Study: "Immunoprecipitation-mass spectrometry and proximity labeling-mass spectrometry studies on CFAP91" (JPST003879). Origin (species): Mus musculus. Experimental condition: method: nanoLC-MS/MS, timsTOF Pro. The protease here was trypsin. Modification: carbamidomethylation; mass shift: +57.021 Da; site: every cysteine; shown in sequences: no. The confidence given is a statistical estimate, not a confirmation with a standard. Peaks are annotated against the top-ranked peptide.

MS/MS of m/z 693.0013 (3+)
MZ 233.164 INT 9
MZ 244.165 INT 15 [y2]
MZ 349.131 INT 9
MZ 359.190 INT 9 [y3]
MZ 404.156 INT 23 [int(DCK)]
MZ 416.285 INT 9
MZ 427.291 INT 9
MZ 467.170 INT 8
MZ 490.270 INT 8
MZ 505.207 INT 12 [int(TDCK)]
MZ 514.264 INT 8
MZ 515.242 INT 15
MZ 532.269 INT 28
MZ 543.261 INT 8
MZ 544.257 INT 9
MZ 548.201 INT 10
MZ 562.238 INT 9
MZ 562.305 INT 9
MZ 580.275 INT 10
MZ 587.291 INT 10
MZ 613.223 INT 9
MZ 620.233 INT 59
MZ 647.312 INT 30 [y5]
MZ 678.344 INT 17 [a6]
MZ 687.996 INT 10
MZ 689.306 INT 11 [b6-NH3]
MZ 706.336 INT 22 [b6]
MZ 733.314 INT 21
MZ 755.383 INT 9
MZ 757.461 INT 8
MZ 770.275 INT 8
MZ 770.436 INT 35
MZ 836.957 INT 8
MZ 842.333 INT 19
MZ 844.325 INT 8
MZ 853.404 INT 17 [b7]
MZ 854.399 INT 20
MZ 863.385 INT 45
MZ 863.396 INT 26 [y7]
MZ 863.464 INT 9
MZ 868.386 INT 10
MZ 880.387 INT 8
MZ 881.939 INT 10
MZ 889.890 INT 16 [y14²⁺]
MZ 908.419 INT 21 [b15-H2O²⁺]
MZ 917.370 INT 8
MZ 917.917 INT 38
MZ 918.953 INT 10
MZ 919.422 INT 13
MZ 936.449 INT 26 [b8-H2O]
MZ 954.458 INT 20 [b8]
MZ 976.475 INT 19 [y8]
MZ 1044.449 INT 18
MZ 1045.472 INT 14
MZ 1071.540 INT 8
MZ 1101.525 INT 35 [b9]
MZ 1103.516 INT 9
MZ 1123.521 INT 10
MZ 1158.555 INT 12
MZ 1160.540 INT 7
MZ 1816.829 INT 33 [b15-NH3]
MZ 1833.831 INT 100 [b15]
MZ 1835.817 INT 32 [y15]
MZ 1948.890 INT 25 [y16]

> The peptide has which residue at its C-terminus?
K (lysine).

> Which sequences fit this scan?
KIGDEYFTFITDCKDPK
How sure: 99%

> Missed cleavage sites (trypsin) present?
The sequence shows 2: after K1 and K14.

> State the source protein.
T-complex protein 1 subunit gamma (Cct3, P80318), residues 354 to 370.

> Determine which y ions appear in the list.
y2, y3, y5, y7, y8, y14, y15 and y16.

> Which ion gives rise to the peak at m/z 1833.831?
The peak at m/z 1833.831 belongs to b15, i.e. the first 15 residues (KIGDEYFTFITDCKD), charge 1+.